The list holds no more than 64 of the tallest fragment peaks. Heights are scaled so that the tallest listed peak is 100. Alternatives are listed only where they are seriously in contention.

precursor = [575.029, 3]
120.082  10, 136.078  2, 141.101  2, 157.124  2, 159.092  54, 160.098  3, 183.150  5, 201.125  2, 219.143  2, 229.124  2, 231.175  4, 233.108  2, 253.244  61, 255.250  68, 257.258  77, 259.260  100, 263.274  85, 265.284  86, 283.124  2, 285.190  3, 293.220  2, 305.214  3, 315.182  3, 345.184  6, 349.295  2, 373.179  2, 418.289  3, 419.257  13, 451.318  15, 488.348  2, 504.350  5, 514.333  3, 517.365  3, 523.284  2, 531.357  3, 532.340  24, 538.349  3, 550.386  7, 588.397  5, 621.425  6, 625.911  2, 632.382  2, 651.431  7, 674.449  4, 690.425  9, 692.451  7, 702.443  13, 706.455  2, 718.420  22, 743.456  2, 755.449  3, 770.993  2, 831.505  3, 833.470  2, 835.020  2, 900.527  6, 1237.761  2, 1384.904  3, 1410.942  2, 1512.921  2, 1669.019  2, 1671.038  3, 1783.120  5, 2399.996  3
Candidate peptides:
1. [+304.2071]-NLWISLAAVK[+304.2071] | 0.99
Modifications: a TMTpro tag on the N-terminus and a TMTpro tag on K10 | Chemical formula: C69[13C]14H137N15[15N]4O19 | Intensity explained: 22% | Cleavages seen: 7 of 9 | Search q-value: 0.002 | Species: Cricetulus griseus | Termini: one end was not made by the enzyme | Order not fixed by the main ion series: S5-A7
Annotation: y_1 (451.318), y_2 (550.386), y_3 (621.425), b_1 (419.257), b_2 (532.340), b_3 (718.420), b_4 (831.505), y_4-H2O (674.449), b_2-H2O (514.333), b_5-H2O (900.527), a_2 (504.350), a_3 (690.425), Imm-W (159.092), cleaved tag (305.214)

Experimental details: Source species: Cricetulus griseus. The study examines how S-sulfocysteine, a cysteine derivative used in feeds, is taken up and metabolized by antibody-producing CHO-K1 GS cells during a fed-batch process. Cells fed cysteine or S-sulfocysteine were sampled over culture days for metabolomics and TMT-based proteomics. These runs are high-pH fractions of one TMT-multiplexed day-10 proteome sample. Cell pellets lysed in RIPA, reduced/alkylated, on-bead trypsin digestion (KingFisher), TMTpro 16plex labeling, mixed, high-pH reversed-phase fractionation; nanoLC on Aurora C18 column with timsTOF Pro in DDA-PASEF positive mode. The sample: run type: fraction series; strain: CHO-K1 GS; material: cells; extract: tryptic peptides, high pH reversed-phase fraction; fraction: fraction 4. Protein digestion was performed with trypsin. The mass spectrometer used for acquisition was timsTOF Pro.